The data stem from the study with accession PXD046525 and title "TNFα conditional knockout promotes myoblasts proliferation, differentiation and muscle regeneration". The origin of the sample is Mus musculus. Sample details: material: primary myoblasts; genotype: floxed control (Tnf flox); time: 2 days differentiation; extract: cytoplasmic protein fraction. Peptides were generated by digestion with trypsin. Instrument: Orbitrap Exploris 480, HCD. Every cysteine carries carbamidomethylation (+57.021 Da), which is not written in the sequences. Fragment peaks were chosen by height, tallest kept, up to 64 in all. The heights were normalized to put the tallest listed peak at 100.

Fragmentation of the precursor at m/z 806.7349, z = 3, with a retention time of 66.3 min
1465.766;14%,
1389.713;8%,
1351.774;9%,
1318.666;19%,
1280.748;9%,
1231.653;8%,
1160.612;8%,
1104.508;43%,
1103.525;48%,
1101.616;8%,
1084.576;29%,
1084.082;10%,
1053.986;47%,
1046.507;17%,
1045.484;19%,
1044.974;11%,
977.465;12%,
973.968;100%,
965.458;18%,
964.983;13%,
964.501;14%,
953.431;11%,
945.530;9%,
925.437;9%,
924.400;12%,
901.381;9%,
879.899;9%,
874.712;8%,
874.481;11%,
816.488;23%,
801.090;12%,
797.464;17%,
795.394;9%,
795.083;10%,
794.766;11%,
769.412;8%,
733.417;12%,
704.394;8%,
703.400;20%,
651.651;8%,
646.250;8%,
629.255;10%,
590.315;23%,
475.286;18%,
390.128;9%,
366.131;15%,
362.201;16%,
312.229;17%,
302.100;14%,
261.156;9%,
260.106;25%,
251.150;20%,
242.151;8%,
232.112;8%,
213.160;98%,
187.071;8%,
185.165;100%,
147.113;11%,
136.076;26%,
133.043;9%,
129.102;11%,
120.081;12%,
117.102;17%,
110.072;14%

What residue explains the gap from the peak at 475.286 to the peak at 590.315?
gap=115.029; residue=aspartate (D); residue mass=115.027

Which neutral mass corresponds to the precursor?
It comes to 2417.183 Da, via (m/z − 1.00728) × 3.

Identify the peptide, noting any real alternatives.
LVVCPSCHFSANTEILDLSQK - 99%

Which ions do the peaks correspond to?
ion	m/z
y1	147.113
y3	362.201
y4	475.286
y5	590.315
y6	703.400
y7	816.488
y8	945.530
y10	1160.612
y11	1231.653
y12	1318.666
y13	1465.766
y16++	925.437
y17++	973.968
y18++	1053.986
y19++	1103.525
b2	213.160
b3	312.229
b8	953.431
y1-H2O	129.102
y17-NH3++	965.458
y18-H2O++	1044.974
y18-NH3++	1045.484
a2	185.165
internal VC-CO	232.112
internal VC	260.106
imm(H)	110.072
imm(F)	120.081
imm(C(cam))	133.043